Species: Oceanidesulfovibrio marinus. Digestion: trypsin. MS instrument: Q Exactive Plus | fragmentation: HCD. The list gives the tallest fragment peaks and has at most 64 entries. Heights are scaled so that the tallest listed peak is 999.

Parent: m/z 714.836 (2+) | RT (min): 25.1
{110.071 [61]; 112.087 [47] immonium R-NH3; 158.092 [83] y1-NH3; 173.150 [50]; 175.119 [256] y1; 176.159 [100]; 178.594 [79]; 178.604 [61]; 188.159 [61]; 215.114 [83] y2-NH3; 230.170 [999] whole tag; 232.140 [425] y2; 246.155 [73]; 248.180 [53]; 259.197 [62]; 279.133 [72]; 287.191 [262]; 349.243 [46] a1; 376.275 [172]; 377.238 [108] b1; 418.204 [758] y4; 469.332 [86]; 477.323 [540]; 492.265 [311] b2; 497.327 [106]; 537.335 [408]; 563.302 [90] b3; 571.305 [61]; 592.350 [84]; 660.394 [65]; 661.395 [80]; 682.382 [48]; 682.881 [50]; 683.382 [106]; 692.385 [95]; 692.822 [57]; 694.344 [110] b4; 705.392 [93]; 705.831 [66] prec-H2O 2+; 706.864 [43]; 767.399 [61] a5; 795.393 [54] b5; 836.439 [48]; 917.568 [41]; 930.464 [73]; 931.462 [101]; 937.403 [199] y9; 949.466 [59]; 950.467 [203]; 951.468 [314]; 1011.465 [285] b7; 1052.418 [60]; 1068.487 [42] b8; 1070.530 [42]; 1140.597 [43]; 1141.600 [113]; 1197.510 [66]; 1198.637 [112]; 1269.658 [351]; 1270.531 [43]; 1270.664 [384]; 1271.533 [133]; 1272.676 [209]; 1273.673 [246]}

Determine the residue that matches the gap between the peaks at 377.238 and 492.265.
The gap equals 115.027 and corresponds to aspartate (D), which has a residue mass of 115.027.

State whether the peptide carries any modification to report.
Affirmative: a TMT 6/10/11-plex tag on the N-terminus.

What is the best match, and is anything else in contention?
[TMT6plex]-FDAMTTDGEGR, 99%

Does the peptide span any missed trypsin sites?
Count: 0.

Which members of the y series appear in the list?
y1, y2, y4 and y9.

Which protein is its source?
(4Fe-4S)-binding protein (DQK91_17285, A0A6P1ZDW0), residues 80 to 90.